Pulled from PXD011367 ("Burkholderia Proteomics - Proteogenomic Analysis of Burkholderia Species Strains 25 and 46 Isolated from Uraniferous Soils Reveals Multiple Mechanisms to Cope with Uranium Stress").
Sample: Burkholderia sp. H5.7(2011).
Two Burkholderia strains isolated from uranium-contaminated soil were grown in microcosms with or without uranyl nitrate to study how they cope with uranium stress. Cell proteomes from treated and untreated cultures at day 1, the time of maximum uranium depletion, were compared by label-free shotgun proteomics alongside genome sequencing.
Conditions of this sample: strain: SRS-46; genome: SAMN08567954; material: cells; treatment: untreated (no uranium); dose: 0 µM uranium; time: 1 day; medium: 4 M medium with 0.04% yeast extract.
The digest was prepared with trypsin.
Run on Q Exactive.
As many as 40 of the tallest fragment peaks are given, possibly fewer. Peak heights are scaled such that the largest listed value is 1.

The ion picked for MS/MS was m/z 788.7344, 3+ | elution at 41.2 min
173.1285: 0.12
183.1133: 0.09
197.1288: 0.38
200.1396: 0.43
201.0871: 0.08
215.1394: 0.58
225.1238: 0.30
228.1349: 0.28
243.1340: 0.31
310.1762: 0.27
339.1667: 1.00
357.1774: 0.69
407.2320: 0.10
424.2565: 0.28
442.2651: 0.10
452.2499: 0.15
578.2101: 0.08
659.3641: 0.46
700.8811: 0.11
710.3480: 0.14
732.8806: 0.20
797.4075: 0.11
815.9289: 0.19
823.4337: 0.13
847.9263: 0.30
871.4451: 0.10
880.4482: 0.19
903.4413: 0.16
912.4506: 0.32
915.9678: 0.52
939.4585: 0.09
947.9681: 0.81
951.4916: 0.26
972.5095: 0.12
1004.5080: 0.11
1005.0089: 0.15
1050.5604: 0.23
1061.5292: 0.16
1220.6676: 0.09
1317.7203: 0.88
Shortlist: {"ELNIAETEM(+15.99)PGLVQIRDEYK": "high"}
Modified residues: oxidation on M9
Molecular formula: C102H166N26O36S
Calculated monoisotopic mass: 2363.1679 Da
Intensity explained: 89%
Neutral mass: 2363.181 Da
Residues whose order the peaks leave open: E1-L2, G11-L12, R16-E18, Y19-K20
Fragment annotation: b3-H2O (339.1667) | y11 (1317.7203) | y16(2+) (947.9681) | b3 (357.1774) | a2 (215.1394) | y16-CH4SO(2+) (915.9678) | y11(2+) (659.3641) | LN-CO internal (200.1396) | y15(2+) (912.4506) | b2 (243.1340) | y14(2+) (847.9263) | b2-H2O (225.1238) | LN internal (228.1349) | y2 (310.1762) | y7 (951.4916) | y8 (1050.5604) | y12(2+) (732.8806) | y15-CH4SO(2+) (880.4482) | y14-CH4SO(2+) (815.9289) | y18(2+) (1061.5292) | y15-H2O(2+) (903.4413) | y17(2+) iso1 (1005.0089) | b4-H2O (452.2499) | y5 (710.3480) | y6 (823.4337) | y17-CH4SO(2+) (972.5095) | y13(2+) (797.4075) | y12-CH4SO(2+) (700.8811) | y17(2+) (1004.5080) | y10 (1220.6676) | y16-NH3(2+) (939.4585) | AE internal (201.0871)